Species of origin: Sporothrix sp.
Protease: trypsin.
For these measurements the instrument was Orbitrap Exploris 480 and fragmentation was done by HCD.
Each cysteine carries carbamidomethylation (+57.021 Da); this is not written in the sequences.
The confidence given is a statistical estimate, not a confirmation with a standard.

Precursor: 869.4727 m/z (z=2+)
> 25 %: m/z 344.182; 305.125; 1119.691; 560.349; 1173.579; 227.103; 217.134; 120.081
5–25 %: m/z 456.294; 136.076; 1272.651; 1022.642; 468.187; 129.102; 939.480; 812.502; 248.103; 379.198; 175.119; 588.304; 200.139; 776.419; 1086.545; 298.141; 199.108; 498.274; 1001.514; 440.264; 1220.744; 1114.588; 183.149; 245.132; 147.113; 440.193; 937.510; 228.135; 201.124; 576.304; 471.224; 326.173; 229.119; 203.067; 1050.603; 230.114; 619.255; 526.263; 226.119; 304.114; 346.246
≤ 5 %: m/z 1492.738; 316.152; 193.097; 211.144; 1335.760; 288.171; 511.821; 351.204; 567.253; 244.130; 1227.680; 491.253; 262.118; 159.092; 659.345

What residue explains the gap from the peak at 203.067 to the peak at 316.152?
Peak-to-peak difference 113.085; matches leucine or isoleucine (L/I), residue mass 113.084.

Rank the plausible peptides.
DSLSDTPPIGSLVPLAR
Chance of being right: 0.99

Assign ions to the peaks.
175.12: y1+
456.29: y4+
812.50: y8+
1022.64: y10+
511.82: y10++
1119.69: y11+
560.35: y11++
1220.74: y12+
1335.76: y13+
203.07: b2+
316.15: b3+
619.26: b6+
298.14: b3-H2O+
304.11: int(SDT)

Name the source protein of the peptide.
RNA cytidine acetyltransferase (NAT10, A0ABP0APL3, Sporothrix eucalyptigena), residues 259 to 275; it is shared, with other genes numbering 1.

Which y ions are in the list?
y1, y4, y8, y10, y11, y12 and y13.